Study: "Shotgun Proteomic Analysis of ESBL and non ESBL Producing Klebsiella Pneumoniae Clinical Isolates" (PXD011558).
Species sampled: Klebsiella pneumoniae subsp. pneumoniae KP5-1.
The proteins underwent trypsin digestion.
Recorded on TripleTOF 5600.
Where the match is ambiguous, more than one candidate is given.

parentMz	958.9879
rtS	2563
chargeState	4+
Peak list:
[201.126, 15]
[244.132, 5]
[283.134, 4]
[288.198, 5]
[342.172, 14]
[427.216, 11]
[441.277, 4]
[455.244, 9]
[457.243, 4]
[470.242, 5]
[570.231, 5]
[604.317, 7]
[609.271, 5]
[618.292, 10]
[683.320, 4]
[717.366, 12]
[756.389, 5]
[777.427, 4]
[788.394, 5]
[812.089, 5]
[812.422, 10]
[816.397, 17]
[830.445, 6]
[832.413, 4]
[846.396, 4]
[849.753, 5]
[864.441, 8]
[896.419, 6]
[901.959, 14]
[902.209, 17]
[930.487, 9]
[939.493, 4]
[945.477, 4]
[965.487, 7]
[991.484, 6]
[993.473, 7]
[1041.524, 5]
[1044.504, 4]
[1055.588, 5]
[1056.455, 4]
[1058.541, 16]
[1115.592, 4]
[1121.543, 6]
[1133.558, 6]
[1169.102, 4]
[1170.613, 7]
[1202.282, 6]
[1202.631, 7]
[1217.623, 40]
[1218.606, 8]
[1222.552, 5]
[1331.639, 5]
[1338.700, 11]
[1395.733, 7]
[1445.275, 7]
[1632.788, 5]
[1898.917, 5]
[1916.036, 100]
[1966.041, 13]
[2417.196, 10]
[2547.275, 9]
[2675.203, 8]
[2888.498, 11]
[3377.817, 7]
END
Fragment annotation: 201.13: a2 | 283.13: int PAN | 570.23: b5 | 683.32: b6 | 777.43: y7 | 812.09: y22^3 | 812.42: y22^3 13C | 846.40: b7 | 849.75: y23^3 | 864.44: y8 | 901.96: y32^4 | 902.21: y32^4 13C | 930.49: y25^3 | 945.48: b8 | 993.47: y9 | 1044.50: b9 | 1133.56: y20^2 | 1169.10: y21^2 | 1202.28: y32^3 | 1202.63: y32^3 13C | 1217.62: y22^2 | 1218.61: y11-H2O | 1338.70: y24^2 | 1966.04: y17 | 2417.20: y22-NH3 | 2547.28: y23 | 2888.50: y26
Likeliest peptide: DLPEDIYVVIEIPANADPIKYEVDKESGALFVDR, strong
Chemical formula: C174H270N40O57 | Monoisotopic mass: 3831.9459 Da | Precursor error: -6.1 ppm | Explained intensity: 41%